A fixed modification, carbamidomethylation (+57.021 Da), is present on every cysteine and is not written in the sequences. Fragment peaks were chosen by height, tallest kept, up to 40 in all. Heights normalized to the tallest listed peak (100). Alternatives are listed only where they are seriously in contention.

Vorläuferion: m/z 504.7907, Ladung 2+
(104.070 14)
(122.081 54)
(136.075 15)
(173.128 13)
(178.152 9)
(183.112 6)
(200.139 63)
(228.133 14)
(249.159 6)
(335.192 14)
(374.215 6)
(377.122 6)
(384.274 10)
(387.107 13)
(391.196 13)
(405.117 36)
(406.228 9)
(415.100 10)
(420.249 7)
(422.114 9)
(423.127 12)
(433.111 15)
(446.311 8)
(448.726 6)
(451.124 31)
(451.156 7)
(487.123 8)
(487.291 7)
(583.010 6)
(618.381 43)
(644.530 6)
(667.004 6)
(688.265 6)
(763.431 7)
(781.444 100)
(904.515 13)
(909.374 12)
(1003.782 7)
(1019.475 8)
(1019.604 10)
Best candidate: NLYLVATSK
Match confidence: 98%
Runners-up: none
Formula: C46H77N11O14
Calculated monoisotopic mass: 1007.5651 Da
Explained intensity: 44%
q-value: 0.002
Taxon: Homo sapiens
Measured neutral mass: 1007.567 Da
Ion assignments:
136.075 → imm Y
200.139 → a2
228.133 → b2
335.192 → y3
391.196 → b3
406.228 → y4
487.291 → y5-H2O
618.381 → y6
763.431 → y7-H2O
781.444 → y7

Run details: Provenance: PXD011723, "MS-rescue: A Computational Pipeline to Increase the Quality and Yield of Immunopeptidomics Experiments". Sample: Homo sapiens. Sample conditions: strain: Jurkat; material: cells; health: T-cell acute lymphoblastic leukemia; treatment: lysis with Triton X-100; dose: 0.113% (w/v); detergent concentration: high relative to critical micelle concentration; extract: HLA class I immunoprecipitation (W6/32); fraction: pooled even fractions. Proteolytic digestion was not part of the sample preparation. The instrument in this experiment was Orbitrap Fusion Lumos.